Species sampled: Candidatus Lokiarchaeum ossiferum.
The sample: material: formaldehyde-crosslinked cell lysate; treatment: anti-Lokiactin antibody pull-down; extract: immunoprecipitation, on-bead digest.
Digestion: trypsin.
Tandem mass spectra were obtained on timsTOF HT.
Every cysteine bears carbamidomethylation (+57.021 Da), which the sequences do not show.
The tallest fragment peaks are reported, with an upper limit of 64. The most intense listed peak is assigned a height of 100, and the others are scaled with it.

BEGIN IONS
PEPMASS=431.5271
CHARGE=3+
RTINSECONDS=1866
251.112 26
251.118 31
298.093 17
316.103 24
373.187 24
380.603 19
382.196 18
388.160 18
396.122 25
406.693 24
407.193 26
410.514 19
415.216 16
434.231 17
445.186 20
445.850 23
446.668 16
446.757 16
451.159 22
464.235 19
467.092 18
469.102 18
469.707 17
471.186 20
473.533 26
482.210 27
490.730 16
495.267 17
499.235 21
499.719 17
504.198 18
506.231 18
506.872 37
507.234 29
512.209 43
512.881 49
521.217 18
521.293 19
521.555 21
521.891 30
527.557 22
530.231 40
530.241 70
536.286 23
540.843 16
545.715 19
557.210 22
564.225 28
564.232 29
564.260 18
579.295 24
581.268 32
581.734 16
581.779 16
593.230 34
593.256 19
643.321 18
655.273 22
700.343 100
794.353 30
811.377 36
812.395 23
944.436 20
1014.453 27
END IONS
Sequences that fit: {"MFADQGIDHMK": "99%"}
Modifications: none | Error: -7.3 ppm | Matched intensity: 23% | Bond coverage: 6 of 10 | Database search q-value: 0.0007 | Precursor neutral mass: 1291.559 Da
Identified fragments: {"700.343": "y_6", "530.241": "y_4", "811.377": "y_7-NH3", "593.230": "b_5", "581.268": "y_10++", "251.118": "a_2", "1014.453": "y_9", "643.321": "y_5", "415.216": "y_3"}